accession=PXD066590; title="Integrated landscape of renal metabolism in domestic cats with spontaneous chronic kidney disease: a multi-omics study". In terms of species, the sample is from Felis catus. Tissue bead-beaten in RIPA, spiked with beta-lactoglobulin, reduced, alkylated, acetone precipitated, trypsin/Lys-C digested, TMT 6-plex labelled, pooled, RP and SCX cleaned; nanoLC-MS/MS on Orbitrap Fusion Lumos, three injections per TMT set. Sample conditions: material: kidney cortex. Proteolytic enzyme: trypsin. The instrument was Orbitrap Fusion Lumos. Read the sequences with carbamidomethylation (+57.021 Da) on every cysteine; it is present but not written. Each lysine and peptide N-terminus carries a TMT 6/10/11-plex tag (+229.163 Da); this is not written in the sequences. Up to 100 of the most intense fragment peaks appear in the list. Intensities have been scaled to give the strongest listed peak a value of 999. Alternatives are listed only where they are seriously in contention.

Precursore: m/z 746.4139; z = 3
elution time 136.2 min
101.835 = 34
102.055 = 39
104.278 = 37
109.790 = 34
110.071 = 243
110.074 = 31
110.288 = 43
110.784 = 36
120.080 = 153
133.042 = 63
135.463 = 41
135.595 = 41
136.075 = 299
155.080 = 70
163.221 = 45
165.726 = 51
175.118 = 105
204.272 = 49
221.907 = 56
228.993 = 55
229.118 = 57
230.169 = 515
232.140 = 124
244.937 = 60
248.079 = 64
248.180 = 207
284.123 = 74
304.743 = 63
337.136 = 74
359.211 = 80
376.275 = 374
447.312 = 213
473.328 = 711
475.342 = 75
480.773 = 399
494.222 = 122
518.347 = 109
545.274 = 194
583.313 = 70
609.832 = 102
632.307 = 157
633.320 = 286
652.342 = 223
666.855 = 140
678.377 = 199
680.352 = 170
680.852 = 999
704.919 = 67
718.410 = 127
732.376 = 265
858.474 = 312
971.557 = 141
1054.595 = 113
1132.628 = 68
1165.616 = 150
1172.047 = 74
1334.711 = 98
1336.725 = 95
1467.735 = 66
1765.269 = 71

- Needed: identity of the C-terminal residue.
  Residue: lysine (K).

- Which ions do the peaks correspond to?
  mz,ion
102.055,E immonium
133.042,C(cam) immonium
136.075,Y immonium
230.169,tag ion
359.211,b1
376.275,y1
447.312,y2
518.347,y3
545.274,b3
583.313,y9^2
632.307,b4
678.377,y4
858.474,b6
971.557,b7
1054.595,b8-H2O
1165.616,y9

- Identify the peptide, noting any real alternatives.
  EAN(deam)SIIITPGYGLCAAK (very strong)

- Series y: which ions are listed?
  y1, y2, y3, y4 and y9.